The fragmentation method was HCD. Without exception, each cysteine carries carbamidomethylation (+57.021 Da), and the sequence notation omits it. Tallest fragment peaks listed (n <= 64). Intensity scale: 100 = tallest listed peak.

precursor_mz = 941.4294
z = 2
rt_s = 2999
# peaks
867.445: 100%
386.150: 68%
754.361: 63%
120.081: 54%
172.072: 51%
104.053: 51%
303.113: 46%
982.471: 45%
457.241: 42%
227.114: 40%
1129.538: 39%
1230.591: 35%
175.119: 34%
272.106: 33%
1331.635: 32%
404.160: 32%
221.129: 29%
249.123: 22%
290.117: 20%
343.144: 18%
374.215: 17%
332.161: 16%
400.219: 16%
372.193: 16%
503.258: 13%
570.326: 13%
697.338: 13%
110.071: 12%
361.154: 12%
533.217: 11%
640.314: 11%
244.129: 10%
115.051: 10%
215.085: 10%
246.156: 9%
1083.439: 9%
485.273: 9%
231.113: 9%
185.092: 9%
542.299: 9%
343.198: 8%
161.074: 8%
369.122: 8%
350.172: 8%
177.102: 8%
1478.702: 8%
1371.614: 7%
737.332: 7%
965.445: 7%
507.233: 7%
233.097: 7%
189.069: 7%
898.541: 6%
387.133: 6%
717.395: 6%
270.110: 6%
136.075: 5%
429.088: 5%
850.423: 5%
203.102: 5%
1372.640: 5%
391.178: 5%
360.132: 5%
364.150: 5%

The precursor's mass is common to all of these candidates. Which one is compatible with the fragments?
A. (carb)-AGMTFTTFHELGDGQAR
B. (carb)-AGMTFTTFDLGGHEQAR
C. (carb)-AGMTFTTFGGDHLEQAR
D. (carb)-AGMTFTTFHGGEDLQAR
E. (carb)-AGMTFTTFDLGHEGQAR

B, sequence (carb)-AGMTFTTFDLGGHEQAR.

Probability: 0.99
Fragment assignments: 175.119 y1; 246.156 y2; 374.215 y3; 503.258 y4; 640.314 y5; 697.338 y6; 754.361 y7; 867.445 y8; 982.471 y9; 1129.538 y10; 1230.591 y11; 1331.635 y12; 1478.702 y13; 115.051 b1; 172.072 b2; 303.113 b3; 404.160 b4; 737.332 y7-NH3; 850.423 y8-NH3; 965.445 y9-NH3; 386.150 b4-H2O; 533.217 b5-H2O; 161.074 internal-GM-CO; 185.092 internal-TT-H2O; 189.069 internal-GM; 203.102 internal-TT; 215.085 internal-MT-H2O; 221.129 internal-TF-CO; 231.113 internal-TF-H2O; 233.097 internal-MT; 249.123 internal-TF; 272.106 internal-GMT-H2O; 290.117 internal-GMT; 332.161 internal-TFT-H2O; 350.172 internal-TFT; 364.150 internal-TFD; 104.053 immonium M; 110.071 immonium H; 120.081 immonium F